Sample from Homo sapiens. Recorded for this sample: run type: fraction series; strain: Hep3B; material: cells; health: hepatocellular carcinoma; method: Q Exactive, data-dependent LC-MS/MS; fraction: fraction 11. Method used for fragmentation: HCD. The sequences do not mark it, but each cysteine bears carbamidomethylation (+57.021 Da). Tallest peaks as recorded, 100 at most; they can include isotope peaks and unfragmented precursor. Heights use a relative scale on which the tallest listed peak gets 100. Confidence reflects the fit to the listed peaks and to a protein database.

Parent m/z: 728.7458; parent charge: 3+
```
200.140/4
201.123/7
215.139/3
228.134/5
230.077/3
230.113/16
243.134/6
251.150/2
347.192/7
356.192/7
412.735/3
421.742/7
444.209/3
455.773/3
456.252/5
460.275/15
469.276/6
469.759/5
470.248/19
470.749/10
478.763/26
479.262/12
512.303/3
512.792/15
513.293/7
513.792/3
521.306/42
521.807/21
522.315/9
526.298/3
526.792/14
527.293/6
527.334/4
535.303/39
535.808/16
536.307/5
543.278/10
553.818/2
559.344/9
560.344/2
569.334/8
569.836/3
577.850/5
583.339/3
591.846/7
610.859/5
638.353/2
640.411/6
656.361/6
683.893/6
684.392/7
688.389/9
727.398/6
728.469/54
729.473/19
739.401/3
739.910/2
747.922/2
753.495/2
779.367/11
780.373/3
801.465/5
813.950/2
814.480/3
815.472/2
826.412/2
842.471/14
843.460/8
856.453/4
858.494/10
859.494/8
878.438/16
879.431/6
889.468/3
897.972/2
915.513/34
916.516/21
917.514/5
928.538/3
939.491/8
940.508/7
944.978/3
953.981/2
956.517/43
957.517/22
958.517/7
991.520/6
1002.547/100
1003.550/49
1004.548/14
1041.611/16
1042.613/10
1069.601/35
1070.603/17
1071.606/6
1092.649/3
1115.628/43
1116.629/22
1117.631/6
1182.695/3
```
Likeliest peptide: RKLELSDNIISGGLEVLAEK, firm, 99%
Modifications: none
Molecular formula: C95H166N26O32
Error: -0.3 ppm
Protein: Acidic leucine-rich nuclear phosphoprotein 32 family member E (ANP32E, Q9BTT0)
Observed mass: 2183.216 Da
Stretches of unproven order: R1-E4, S6-D7, A18-K20
Explained peaks: y10 at 1002.55 | y10 iso1 at 1003.55 | y11 at 1115.63 | b8 at 956.52 | b9++ at 535.30 | b9 at 1069.60 | y9 at 915.51 | b8++ at 478.76 | y11 iso1 at 1116.63 | b8 iso1 at 957.52 | y9 iso1 at 916.52 | b8-NH3++ at 470.25 | b9 iso1 at 1070.60 | a9 at 1041.61 | b9++ iso1 at 535.81 | y4 at 460.28 | b9-NH3++ at 526.79 | y10 iso2 at 1004.55 | b7 at 842.47 | b8++ iso1 at 479.26 | y8 at 858.49 | b8-NH3++ iso1 at 470.75 | a9 iso1 at 1042.61 | y5 at 559.34 | y6 at 688.39 | b8-NH3 at 939.49 | y8 iso1 at 859.49 | b7++ at 421.74 | y3 at 347.19 | b10++ at 591.85 | LS internal at 201.12 | b8 iso2 at 958.52 | b9 iso2 at 1071.61 | LE internal at 243.13 | b9-NH3++ iso1 at 527.29 | b5 at 640.41 | y11 iso2 at 1117.63 | NI internal at 228.13 | b8-H2O++ at 469.76 | y9 iso2 at 917.51 | y7 at 801.47 | b9++ iso2 at 536.31 | NI-CO internal at 200.14 | b4 at 527.33 | LE-CO internal at 215.14 | b9-H2O++ at 526.30 | b10-NH3++ at 583.34 | DN internal at 230.08 | b7-H2O++ at 412.74 | b10 at 1182.70 | a7 at 814.48 | y5 iso1 at 560.34